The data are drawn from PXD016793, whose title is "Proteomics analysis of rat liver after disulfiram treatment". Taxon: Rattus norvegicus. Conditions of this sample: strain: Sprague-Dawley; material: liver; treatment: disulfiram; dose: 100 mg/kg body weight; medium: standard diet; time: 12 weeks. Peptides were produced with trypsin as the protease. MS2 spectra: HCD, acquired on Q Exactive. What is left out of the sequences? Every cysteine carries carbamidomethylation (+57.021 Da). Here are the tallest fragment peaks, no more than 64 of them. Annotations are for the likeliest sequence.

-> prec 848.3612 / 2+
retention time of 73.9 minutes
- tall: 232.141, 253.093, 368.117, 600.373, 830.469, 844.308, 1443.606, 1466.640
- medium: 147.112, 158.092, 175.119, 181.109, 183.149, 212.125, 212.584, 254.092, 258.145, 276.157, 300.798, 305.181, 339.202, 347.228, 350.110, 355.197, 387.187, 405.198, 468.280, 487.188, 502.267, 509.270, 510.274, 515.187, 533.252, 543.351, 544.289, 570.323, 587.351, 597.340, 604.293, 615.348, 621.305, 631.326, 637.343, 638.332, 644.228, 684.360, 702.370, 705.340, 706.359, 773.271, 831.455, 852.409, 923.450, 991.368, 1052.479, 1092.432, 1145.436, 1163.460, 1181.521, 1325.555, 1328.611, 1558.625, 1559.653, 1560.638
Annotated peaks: 253.093 (b2); 368.117 (b3); 844.308 (b7); 1443.606 (y12); 147.112 (y1); 258.145 (y2-H2O); 705.340 (y6); 604.293 (y5); 276.157 (y2); 773.271 (b6); 1052.479 (y9); 1181.521 (y10); 387.187 (y3-H2O); 852.409 (y7); 991.368 (b8); 1558.625 (y13); 515.187 (b4); 350.110 (b3-H2O); 644.228 (b5); 1328.611 (y11); 923.450 (y8); 487.188 (b8-H2O++); 405.198 (y3); 1163.460 (b10); 533.252 (y4); 1092.432 (b9); 1145.436 (b10-H2O)
Proposed sequence: HDDFEEAFTAQEEK
Estimated confidence: 99%
Mods: none; Formula: C73H102N18O29; Mass error: +1.1 ppm; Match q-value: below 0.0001; Protein match: Spectrin alpha chain, erythrocytic 1 (Spta1, D4A678); Protein's organism: Rattus norvegicus; Order taken from the database: none